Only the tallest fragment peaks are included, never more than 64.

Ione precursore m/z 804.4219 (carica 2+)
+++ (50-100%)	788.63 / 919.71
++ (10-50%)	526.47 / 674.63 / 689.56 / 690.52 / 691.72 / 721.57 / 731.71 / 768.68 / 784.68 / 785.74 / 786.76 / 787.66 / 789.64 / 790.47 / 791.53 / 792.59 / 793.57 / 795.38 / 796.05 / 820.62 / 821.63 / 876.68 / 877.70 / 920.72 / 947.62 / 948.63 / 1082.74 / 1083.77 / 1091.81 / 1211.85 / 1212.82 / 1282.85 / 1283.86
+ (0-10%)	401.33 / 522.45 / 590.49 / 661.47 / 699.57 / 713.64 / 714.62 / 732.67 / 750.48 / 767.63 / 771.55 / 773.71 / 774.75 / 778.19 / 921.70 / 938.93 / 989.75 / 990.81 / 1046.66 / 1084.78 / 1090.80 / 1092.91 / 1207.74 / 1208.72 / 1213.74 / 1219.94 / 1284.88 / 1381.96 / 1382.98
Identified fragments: 788.63 -> y7 | 919.71 -> y8 | 789.64 -> y7 13C | 1082.74 -> y9 | 1083.77 -> y9 13C | 691.72 -> y12^2+ or y6 | 689.56 -> b6 | 920.72 -> y8 13C | 820.62 -> b7 | 1282.85 -> y11 | 1211.85 -> y10 | 690.52 -> b6 13C | 821.63 -> b7 13C | 526.47 -> b5 | 674.63 -> y6-NH3 | 1381.96 -> y12 | 771.55 -> y7-NH3 | 1382.98 -> y12 13C
Candidate peptides:
- LLVAEYMPNDTLTK (near certain, 99%)
Modified residues: none
Monoisotopic mass: 1606.8276 Da
Protein: non-specific serine/threonine protein kinase (SELMODRAFT_103506, D8RWQ7)
Protein's organism: Selaginella moellendorffii
Residues whose order the peaks leave open: P8-K14

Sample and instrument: The sample material stems from Selaginella moellendorffii. Recorded for this sample: run type: fraction series; material: green tissue; extract: native protein extract, size exclusion chromatography; fraction: SEC fraction 20. The protease used was trypsin. What were the spectra measured on? Orbitrap Fusion Lumos. Expect fragment mass errors of up to 0.5 m/z.